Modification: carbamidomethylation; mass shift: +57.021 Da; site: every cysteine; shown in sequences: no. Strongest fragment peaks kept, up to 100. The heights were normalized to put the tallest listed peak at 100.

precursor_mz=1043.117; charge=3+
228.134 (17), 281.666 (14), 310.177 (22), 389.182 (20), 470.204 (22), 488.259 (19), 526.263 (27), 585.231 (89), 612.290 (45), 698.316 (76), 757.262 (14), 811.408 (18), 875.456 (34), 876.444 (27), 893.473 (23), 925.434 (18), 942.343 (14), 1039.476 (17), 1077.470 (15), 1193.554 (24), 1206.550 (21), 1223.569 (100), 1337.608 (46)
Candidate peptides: unknown

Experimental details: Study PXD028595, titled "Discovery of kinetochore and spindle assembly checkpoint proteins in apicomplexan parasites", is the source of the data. Origin (species): Plasmodium berghei anka. Experimental condition: strain: ANKA; extract: immunoprecipitation (on-bead digest). Which instrument? Q Exactive HF.